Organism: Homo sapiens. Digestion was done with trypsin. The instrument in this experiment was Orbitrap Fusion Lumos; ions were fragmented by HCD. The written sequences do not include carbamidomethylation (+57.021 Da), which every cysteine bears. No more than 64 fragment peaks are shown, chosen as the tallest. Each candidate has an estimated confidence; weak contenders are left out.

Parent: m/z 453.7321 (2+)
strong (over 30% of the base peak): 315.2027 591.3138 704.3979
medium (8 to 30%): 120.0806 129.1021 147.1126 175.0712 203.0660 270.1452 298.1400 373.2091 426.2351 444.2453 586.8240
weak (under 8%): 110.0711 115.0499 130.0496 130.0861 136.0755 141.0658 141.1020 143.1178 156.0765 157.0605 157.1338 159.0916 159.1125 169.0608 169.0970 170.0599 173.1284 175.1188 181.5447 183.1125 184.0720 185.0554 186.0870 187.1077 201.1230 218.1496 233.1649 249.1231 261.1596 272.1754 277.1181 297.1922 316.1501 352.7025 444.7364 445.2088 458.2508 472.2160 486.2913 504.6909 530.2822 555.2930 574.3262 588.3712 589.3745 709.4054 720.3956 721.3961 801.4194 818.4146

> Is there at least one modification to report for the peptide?
No, none.

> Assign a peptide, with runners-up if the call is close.
DSIFEPAK 0.99

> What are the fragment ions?
120.0806 is immonium F, 129.1021 is y1-H2O, 130.0861 is y1-NH3, 141.1020 is PA-CO internal, 147.1126 is y1, 169.0970 is PA internal, 175.0712 is a2, 185.0554 is b2-H2O, 201.1230 is y2-NH3, 203.0660 is b2, 218.1496 is y2, 233.1649 is IF-CO internal, 249.1231 is FE-CO internal, 261.1596 is IF internal, 277.1181 is FE internal, 297.1922 is y3-H2O, 298.1400 is b3-H2O, 315.2027 is y3, 316.1501 is b3, 352.7025 is y6 2+, 426.2351 is y4-H2O, 444.2453 is y4, 445.2088 is b4-H2O, 591.3138 is y5, 704.3979 is y6

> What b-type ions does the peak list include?
b2 and b3.

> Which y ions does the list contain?
y1, y2, y3, y4, y5 and y6.

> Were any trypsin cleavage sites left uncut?
Missed sites: 0.

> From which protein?
Double-stranded RNA-specific adenosine deaminase (ADAR, P55265), residues 937 to 944.